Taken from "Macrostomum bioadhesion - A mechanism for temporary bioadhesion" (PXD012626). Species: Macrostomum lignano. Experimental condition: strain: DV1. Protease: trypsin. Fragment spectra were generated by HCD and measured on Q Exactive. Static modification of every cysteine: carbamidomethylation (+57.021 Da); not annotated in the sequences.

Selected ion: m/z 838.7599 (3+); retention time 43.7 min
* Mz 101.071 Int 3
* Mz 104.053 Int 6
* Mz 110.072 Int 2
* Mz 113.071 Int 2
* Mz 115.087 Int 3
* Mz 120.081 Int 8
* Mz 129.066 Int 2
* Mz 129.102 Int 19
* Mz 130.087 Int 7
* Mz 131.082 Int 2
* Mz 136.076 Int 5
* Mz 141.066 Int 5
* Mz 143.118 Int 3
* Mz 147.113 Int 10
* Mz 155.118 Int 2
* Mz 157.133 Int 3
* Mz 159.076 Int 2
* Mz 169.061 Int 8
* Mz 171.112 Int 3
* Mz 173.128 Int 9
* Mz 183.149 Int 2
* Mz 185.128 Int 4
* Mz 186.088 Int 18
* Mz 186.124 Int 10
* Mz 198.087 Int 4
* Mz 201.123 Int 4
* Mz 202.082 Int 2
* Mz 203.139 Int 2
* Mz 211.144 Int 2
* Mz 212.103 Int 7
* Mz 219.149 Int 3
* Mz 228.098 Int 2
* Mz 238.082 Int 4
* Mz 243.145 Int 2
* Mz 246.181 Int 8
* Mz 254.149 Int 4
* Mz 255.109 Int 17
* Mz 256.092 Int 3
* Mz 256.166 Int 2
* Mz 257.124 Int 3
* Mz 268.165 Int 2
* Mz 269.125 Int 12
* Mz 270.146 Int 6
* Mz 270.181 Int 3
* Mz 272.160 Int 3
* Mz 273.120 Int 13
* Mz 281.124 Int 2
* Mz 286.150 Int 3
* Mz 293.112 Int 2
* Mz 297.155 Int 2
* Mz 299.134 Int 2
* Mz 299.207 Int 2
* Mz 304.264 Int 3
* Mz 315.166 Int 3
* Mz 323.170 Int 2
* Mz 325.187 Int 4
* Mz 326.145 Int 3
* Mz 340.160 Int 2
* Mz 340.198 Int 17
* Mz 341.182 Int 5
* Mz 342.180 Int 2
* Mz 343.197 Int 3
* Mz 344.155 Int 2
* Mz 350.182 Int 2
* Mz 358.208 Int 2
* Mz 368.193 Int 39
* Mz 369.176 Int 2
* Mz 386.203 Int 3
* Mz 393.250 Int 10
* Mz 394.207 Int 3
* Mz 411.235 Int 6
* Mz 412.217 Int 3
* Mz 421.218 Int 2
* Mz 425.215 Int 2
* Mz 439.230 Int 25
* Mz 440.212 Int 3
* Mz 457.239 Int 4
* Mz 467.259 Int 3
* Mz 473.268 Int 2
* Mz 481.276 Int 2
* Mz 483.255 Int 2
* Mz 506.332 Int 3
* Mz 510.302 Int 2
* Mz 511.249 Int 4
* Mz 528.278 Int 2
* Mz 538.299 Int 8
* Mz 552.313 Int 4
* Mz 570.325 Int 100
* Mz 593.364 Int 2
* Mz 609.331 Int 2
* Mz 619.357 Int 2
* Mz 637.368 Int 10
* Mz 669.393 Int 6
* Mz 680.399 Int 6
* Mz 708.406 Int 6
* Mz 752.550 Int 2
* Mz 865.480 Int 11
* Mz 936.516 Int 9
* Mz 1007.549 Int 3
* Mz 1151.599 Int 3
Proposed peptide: ANSLAALGKYEGGMGSAAGQSSLFVK
Assignment confidence: very strong
Also possible: none
Mods: none; Molecular formula: C109H176N30O36S; Monoisotopic mass: 2513.2584 Da; Error: -0.2 ppm; Bonds covered: 15 of 25; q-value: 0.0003; Protein's organism: Macrostomum lignano; Precursor neutral mass: 2513.258 Da
Ions assigned: 147.11 = y1, 246.18 = y2, 393.25 = y3, 506.33 = y4, 593.36 = y5, 680.40 = y6, 865.48 = y8, 936.52 = y9, 1007.55 = y10, 1151.60 = y12, 186.09 = b2, 273.12 = b3, 386.20 = b4, 457.24 = b5, 528.28 = b6, 129.10 = y1-H2O, 130.09 = y1-NH3, 169.06 = b2-NH3, 255.11 = b3-H2O, 256.09 = b3-NH3, 368.19 = b4-H2O, 369.18 = b4-NH3, 439.23 = b5-H2O, 440.21 = b5-NH3, 511.25 = b6-NH3, 358.21 = a4, 254.15 = internal SLA-H2O, 256.17 = internal LAA, 257.12 = internal AGQ, 272.16 = internal SLA, 297.16 = internal NSL-H2O, 299.21 = internal LGK, 315.17 = internal NSL, 343.20 = internal SLAA, 344.16 = internal AGQS, 101.07 = Q immonium, 104.05 = M immonium, 120.08 = F immonium, 136.08 = Y immonium